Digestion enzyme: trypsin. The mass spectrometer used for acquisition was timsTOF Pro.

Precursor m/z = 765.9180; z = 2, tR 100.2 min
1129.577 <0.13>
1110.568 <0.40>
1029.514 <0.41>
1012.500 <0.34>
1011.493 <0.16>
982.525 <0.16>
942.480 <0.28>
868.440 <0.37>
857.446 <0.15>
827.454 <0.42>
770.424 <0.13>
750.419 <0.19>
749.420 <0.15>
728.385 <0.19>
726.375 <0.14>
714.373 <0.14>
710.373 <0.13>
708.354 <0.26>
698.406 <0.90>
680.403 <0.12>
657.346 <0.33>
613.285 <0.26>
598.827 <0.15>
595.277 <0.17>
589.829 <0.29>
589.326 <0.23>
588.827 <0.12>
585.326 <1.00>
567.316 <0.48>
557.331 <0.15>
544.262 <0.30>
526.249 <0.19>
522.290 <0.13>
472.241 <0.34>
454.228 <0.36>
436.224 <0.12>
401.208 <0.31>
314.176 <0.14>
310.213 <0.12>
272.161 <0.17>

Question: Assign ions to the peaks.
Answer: b3 +SAL (272.161); b4 +E (401.208); b5 +A (472.241); b6 +L (585.326); b7 +L (698.406); b8 +E (827.454); b9 +D (942.480); b10 +S (1029.514); b5-H2O (454.228); b6-H2O (567.316); b7-H2O (680.403); b11-H2O (1110.568); a6 (557.331)

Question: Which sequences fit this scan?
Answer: SALEALLEDSVISLA
Posterior probability: 99%

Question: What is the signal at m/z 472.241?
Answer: Ion: b5. m/z: 472.241. Corresponds to the first 5 residues (SALEA), charge 1+.